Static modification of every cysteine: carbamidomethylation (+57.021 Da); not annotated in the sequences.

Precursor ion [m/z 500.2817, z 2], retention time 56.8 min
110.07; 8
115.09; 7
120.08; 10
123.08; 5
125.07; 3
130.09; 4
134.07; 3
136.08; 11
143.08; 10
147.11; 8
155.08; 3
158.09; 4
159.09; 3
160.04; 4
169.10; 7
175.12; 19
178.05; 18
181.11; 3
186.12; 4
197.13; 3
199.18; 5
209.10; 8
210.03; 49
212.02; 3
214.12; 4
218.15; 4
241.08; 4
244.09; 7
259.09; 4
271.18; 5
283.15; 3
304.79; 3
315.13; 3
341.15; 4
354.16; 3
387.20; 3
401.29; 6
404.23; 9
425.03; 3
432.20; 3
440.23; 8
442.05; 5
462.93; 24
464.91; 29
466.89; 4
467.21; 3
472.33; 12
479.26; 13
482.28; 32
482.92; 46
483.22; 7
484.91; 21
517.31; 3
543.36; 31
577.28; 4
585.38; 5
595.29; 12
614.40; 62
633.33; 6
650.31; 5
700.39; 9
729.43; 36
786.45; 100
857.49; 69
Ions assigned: {"175.12": "y_1 +R", "401.29": "y_3 +LL", "472.33": "y_4 +A", "543.36": "y_5 +A", "614.40": "y_6 +A", "729.43": "y_7 +D", "786.45": "y_8 +G", "857.49": "y_9 +A", "143.08": "b_2 +AA", "214.12": "b_3 +A", "158.09": "y_1-NH3", "271.18": "y_2-NH3", "125.07": "b_2-H2O", "115.09": "a_2", "186.12": "a_3", "244.09": "internal AGD", "315.13": "internal AAGD"}
Candidates:
1. AAAGDAAALLR 99%
Elemental formula: C42H74N14O14 | Share of listed intensity explained: 47% | Cleavages seen: 8 of 10 | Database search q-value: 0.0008 | Precursor neutral mass: 998.549 Da | Stretches of unproven order: none

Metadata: Organism(s): Chlamydomonas reinhardtii. Lipid droplets were isolated from nitrogen-starved Chlamydomonas reinhardtii wild type and two abhd1 insertional knockout mutants. Label-free proteomics compares the LD protein composition between the mutants and wild type, with three replicates each. Sample conditions: material: isolated lipid droplets; treatment: nitrogen starvation; genotype: abhd1-1 knockout. Digestion enzyme: trypsin. The peptides were measured on Q Exactive HF.